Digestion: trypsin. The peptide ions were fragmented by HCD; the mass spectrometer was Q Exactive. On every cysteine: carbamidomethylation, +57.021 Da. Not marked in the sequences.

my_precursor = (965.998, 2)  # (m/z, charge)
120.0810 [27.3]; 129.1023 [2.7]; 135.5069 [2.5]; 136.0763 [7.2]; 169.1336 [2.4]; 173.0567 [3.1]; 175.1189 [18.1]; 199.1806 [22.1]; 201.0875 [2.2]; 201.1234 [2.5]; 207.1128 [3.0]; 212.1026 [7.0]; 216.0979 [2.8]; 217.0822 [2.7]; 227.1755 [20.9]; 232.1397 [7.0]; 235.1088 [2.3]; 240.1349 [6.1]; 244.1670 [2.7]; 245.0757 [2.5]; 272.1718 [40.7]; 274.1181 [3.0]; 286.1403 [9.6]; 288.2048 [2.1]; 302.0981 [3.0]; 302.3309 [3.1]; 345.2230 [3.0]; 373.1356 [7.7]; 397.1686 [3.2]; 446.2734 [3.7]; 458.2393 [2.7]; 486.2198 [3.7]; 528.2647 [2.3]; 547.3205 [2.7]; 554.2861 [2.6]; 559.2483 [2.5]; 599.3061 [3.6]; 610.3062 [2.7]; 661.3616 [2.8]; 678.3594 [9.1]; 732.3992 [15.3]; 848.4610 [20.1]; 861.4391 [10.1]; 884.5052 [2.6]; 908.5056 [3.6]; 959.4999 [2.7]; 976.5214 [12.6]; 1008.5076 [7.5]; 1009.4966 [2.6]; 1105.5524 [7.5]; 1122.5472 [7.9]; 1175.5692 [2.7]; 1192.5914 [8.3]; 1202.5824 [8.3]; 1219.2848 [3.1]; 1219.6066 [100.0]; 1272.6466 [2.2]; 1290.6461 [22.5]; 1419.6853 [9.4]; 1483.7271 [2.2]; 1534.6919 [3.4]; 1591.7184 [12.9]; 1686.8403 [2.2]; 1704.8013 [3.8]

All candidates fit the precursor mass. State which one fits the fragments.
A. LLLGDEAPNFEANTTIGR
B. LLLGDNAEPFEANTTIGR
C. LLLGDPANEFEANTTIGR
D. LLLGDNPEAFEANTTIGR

Answer: A

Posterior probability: 0.99
Matched peaks:
- y1+, 175.1189
- y2+, 232.1397
- y3+, 345.2230
- y4+, 446.2734
- y5+, 547.3205
- y6+, 661.3616
- y7+, 732.3992
- y8+, 861.4391
- y9+, 1008.5076
- y10+, 1122.5472
- y11+, 1219.6066
- y11++, 610.3062
- y12+, 1290.6461
- y13+, 1419.6853
- y14+, 1534.6919
- y15+, 1591.7184
- y16+, 1704.8013
- b2+, 227.1755
- y11-NH3+, 1202.5824
- y12-H2O+, 1272.6466
- a2+, 199.1806
- internal GD, 173.0567
- internal EA, 201.0875
- internal PN, 212.1026
- internal NT, 216.0979
- internal DE-CO, 217.0822
- internal DE, 245.0757
- internal LGD, 286.1403
- internal GDE, 302.0981
- internal GDEA, 373.1356
- internal PNFEA, 559.2483
- F immonium, 120.0810